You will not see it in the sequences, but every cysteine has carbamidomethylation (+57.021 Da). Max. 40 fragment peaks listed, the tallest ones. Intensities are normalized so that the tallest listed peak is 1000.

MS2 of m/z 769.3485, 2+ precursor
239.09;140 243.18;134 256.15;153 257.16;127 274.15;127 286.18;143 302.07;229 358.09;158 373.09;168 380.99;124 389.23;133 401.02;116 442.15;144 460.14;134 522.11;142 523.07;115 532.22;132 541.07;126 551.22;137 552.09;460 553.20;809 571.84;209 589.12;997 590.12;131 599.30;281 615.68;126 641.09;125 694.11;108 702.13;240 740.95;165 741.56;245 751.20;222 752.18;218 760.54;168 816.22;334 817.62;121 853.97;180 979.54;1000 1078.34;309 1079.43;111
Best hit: GTDGEVYNIGGGNER
P(correct): 0.99
Runners-up: none
Modifications: none | Molecular formula: C62H96N20O26 | Calculated monoisotopic mass: 1536.6805 Da | Precursor mass error: +1.3 ppm | Share of listed intensity explained: 42% | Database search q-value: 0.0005 | Source protein: dTDP-glucose 4,6-dehydratase (rfbB, P39630) | Protein positions: 234-248 | Observed mass: 1536.682 Da
Peak assignments: y9 = 979.54; y6 = 589.12; y8 = 816.22; y10 = 1078.34; y7 = 702.13; y14²⁺ = 740.95; b5 = 460.14; y5 = 532.22; y6 13C = 590.12; b6-H2O = 541.07; y3-NH3 = 401.02; y10 13C = 1079.43; a7 = 694.11

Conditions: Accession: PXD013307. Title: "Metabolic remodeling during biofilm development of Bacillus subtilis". Source organism: Bacillus subtilis subsp. subtilis NCIB 3610 = ATCC 6051 = DSM 10. Recorded for this sample: strain: NCIB 3610; material: pellicle biofilm cells; time: 32 h. Proteolysis: trypsin. Tandem mass spectra were obtained by HCD. The fragment scans are low resolution (about ±0.5 m/z).